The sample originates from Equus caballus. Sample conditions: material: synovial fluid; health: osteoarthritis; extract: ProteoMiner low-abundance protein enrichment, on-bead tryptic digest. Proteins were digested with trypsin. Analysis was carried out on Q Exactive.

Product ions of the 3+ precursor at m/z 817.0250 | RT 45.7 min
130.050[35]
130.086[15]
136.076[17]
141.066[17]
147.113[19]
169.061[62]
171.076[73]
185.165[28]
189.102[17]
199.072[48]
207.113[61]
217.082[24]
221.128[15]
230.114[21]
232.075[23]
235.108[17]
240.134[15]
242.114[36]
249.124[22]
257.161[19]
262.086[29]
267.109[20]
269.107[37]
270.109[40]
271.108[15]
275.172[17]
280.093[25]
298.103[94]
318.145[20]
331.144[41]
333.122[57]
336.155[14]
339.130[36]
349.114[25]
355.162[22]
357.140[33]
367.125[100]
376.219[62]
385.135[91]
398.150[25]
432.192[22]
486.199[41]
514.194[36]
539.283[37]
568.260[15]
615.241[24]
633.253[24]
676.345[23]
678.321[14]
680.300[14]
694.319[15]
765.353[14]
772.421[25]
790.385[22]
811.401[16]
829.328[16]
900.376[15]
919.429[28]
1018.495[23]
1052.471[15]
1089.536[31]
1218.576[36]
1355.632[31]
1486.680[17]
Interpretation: [-17.0265]-QGESFTC[+57.0215]AVMHEAVENHYTQK - high
PTMs: cyclisation to pyroglutamate on the N-terminus and carbamidomethylation on C7; Calculated monoisotopic mass: 2448.0474 Da; Share of listed intensity explained: 75%; Bond coverage: 16 of 20; Protein: Immunoglobulin heavy constant mu (IGHM, H9GZQ9)
Assignments: b4-H2O 367.125 | b3 298.103 | b4 385.135 | y3 376.219 | b2 169.061 | int. SF-CO 207.113 | int. TC[+57.0215]A 333.122 | int. ES-H2O 199.072 | int. C[+57.0215]AV 331.144 | a3 270.109 | y4 539.283 | int. MH 269.107 | b5-H2O 514.194 | y10 1218.576 | a4 357.140 | y9 1089.536 | y11 1355.632 | int. TC[+57.0215] 262.086 | y7 919.429 | b3-H2O 280.093 | int. MHE 398.150 | b6 633.253 | b6-H2O 615.241 | int. ES 217.082 | y5 676.345 | int. C[+57.0215]A 232.075 | y8 1018.495 | y6 790.385 | int. TC[+57.0215]AV 432.192 | int. FT 249.124 | int. TQ 230.114 | int. HE 267.109 | int. SFT-H2O 318.145 | y2-H2O 257.161 | y1 147.113 | y2 275.172 | int. SF 235.108 | a2 141.066 | y12 1486.680 | Y immonium 136.076 | y1-NH3 130.086 | int. FT-CO 221.128 | y11^2 678.321 | int. SFT 336.155